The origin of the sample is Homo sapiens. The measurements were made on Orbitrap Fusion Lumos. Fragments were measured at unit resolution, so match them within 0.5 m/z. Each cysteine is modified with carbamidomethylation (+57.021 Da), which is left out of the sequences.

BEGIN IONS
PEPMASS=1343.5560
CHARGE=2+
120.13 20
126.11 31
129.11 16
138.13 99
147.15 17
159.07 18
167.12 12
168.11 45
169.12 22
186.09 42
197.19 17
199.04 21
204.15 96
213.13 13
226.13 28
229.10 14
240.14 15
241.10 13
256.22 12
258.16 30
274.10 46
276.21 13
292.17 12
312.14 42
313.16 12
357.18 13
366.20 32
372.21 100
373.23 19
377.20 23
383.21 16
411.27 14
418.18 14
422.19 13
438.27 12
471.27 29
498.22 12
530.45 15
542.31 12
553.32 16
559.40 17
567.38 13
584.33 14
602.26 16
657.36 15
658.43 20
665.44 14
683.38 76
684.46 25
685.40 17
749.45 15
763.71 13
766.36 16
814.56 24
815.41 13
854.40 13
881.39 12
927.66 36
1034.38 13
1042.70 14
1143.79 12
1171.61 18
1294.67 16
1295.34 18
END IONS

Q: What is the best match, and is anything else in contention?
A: GSGDTSNFDDYEEEDIRVS(ph)ITEK
Confidence: highly likely, 90%
Lower-ranked matches: GSGDTSNFDDYEEEDIRVSIT(ph)EK [less likely, 10%]

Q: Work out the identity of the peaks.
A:
imm(F)	120.13
y1-H2O	129.11
y1	147.15
y2-H2O	258.16
y2	276.21
y3	377.20
b5	418.18
y5-H3PO4	559.40
b7-NH3	602.26
y5	657.36
y6-H3PO4	658.43
b8-NH3	749.45
b8	766.36
y7-H3PO4	814.56
y7-H3PO4 isotope	815.41
b9	881.39
y8-H3PO4	927.66
y16++	1034.38
y9-H3PO4 or y17-H3PO4++	1042.70
y10-H3PO4	1171.61
precursor-H3PO4++	1294.67

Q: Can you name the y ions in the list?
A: y1, y2, y3, y5 and y16.